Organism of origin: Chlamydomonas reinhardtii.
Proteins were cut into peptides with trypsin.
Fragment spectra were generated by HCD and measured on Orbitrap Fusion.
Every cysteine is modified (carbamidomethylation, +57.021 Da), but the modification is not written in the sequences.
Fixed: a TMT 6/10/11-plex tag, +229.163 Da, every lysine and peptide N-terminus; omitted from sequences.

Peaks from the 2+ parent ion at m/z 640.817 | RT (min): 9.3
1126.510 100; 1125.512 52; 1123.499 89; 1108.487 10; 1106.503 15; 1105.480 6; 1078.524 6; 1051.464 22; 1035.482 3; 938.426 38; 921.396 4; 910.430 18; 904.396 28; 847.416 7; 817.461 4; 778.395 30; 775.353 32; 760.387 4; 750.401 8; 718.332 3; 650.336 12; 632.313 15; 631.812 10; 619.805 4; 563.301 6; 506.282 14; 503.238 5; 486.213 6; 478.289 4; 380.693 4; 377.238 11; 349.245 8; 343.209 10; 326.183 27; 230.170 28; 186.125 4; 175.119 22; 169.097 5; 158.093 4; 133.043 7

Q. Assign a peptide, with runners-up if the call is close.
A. FEGSQCPAR
Reliability: 99%
Other possibilities: n/a

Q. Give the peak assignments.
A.
ion	m/z
immonium C(cam)	133.043
y1-NH3	158.093
int(PA)	169.097
y1	175.119
tag ion	230.170
y3-NH3	326.183
y3	343.209
a1	349.245
b1	377.238
a2	478.289
y4-NH3	486.213
y4	503.238
b2	506.282
b3	563.301
p-H2O++	631.812
p-H2O++ M+1	632.313
b4	650.336
y6	718.332
a5	750.401
b5-H2O	760.387
y7	775.353
b5	778.395
y8	904.396
a6	910.430
b6-NH3	921.396
b6	938.426
b7	1035.482

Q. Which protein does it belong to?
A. Uncharacterized protein (CHLRE_06g260950v5, A0A2K3DMQ6), residues 320 to 328.

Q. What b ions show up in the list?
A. b1, b2, b3, b4, b5, b6 and b7.